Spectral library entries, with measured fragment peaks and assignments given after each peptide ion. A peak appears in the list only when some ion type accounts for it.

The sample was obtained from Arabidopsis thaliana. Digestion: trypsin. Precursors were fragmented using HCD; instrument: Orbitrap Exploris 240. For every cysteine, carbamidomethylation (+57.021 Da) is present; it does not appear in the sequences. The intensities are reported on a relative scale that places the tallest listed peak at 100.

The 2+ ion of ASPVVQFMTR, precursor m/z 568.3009
120.081 100 imm F
131.082 11 a2
159.078 7 b2
175.120 15 y1
228.135 32 a3
238.119 5 b3-H2O
276.170 5 y2
296.198 7 internal-PVV
489.267 13 y8^2
554.276 13 y4
682.334 28 y5
781.407 62 y6
880.474 21 y7
977.531 15 y8
Reliability: firm

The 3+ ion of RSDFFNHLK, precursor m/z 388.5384
110.072 18 imm H
120.081 100 imm F
129.103 36 y1-H2O
130.086 11 y1-NH3
147.113 19 y1
251.152 3 internal-HL
252.110 8 internal-NH
260.198 4 y2
359.168 32 b3
365.196 4 internal-NHL
382.863 3 parent-NH3^3
397.257 3 y3
494.269 3 y4-NH3
506.238 18 b4
511.301 6 y4
653.309 3 b5
658.375 4 y5
767.350 7 b6
Reliability: firm